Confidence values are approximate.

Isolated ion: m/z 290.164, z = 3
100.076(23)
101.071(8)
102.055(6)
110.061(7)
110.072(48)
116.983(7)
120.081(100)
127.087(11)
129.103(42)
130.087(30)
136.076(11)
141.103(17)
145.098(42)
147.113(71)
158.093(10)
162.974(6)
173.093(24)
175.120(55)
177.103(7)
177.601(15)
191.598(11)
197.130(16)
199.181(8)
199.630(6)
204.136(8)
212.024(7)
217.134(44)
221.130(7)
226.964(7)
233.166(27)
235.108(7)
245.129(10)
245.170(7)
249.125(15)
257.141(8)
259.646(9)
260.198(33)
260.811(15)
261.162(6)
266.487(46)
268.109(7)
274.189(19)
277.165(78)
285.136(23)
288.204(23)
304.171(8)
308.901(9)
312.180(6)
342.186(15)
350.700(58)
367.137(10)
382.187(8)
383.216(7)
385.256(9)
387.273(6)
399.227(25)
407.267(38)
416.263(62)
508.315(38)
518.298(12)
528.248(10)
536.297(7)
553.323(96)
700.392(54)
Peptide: APFHQLR [99%]
PTMs: none
Formula: C40H61N13O9
Intensity explained: 54%
Backbone bonds with an ion: 6 of 6
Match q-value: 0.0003
Residues whose order the peaks leave open: none
Matched peaks: {"Imm-Q": 101.071, "Imm-H": 110.072, "Imm-F": 120.081, "a2": 141.103, "y1-NH3": 158.093, "y1": 175.120, "int PF-CO": 217.134, "int PF": 245.129, "int FH-CO": 257.141, "y6^3": 266.487, "y4^2": 277.165, "int FH": 285.136, "y2": 288.204, "y5-NH3^2": 342.186, "y5^2": 350.700, "int PFH": 382.187, "y6^2": 399.227, "y3": 416.263, "y4-NH3": 536.297, "y4": 553.323, "y5": 700.392}

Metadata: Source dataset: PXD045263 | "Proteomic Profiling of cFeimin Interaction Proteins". The sample was taken from Homo sapiens. Recorded for this sample: strain: HSkMC; material: skeletal muscle cells; genotype: overexpression of Flag-tagged cFeimin; treatment: adenoviral infection; bait Flag-cFeimin; time: 48 h differentiation; extract: anti-Flag (DYKDDDK) agarose pull-down; fraction: gel region 50-75 kDa. The proteins were cleaved with trypsin. The instrument was Orbitrap Fusion, and the fragmentation method was HCD.